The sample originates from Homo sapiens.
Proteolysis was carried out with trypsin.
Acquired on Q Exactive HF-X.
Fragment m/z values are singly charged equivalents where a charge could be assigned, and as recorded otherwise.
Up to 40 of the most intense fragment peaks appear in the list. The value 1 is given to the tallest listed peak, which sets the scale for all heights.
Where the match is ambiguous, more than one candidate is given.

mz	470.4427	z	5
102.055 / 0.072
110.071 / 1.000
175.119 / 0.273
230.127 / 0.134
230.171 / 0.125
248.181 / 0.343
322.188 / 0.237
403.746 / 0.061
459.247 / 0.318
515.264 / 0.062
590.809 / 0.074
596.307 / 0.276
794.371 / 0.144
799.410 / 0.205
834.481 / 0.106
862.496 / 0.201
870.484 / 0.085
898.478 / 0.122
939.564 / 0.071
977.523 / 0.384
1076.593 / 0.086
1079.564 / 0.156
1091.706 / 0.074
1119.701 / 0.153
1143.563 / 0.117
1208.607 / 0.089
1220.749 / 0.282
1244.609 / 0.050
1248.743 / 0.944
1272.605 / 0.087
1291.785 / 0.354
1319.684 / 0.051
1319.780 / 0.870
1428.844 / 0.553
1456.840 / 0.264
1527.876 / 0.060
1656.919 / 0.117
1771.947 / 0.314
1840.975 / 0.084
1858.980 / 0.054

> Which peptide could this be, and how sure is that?
1. [+229.1629]-M[+15.9949]REHVMNEVDTNK[+229.1629]DR 0.98

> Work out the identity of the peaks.
175.119 y1 | 862.496 y5 | 977.523 y6 | 1076.593 y7 | 1319.684 y9 | 799.410 b4 | 898.478 b5 | 515.264 b6++ | 1143.563 b7 | 1272.605 b8 | 794.371 b11++ | 834.481 b5-CH4SO | 1079.564 b7-CH4SO | 1208.607 b8-CH4SO | 870.484 a5 | 1244.609 a8 | 102.055 immonium E | 110.071 immonium H | 230.171 intact tag

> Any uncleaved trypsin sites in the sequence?
The number of missed sites is 2: after R2 and K13.

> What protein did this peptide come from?
Nucleobindin-2 (NUCB2, P80303), residues 297 to 311.

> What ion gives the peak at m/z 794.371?
The ion at m/z 794.371 is b11++, corresponding to the first 11 residues (MREHVMNEVDT), charge 2+.